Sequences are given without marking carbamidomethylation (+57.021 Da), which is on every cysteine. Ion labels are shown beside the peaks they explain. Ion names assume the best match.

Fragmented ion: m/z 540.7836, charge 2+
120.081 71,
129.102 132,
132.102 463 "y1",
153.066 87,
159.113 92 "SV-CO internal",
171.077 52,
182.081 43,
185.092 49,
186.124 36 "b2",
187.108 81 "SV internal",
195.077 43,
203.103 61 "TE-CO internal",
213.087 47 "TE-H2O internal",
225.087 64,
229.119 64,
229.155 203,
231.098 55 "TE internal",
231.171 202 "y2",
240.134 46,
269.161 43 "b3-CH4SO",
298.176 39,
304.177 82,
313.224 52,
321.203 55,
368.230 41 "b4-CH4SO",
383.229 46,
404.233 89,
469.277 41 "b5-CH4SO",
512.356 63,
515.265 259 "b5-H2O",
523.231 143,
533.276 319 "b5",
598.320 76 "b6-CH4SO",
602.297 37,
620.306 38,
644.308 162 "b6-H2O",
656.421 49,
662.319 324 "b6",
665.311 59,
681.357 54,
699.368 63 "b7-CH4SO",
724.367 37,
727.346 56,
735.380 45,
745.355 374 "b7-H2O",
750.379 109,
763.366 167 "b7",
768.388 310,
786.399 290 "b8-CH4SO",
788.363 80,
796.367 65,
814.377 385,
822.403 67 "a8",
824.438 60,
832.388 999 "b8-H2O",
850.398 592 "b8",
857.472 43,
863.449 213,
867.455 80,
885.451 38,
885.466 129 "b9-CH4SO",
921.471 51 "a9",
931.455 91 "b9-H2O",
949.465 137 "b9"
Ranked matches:
1) KGM[Oxidation]VTETSVL 99%
Mods: oxidation on M3
Molecular formula: C45H81N11O17S
Calculated monoisotopic mass: 1079.5533 Da
Share of listed intensity explained: 62%
Backbone bonds with an ion: 6 of 9
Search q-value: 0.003
From protein: Probable citrate synthase, mitochondrial (cts-1, P34575)
Protein's organism: Caenorhabditis elegans
Specificity: one end was not made by the enzyme
Order not fixed by the main ion series: K1-G2, M3-T5

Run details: Species: Caenorhabditis elegans. Experimental condition: strain: syp-4::ha(ie29); gfp::cosa-1(meIs8); genotype: HA-tagged SYP-4, GFP-tagged COSA-1; material: meiotic nuclei from germline; time: young adult (48 hours after L1); medium: peptone-enriched nematode growth medium with E. coli OP50; treatment: bait: anti-HA antibody (SYP-4::HA); extract: anti-HA immunoprecipitation, in-gel digestion. For digestion, chymotrypsin was used.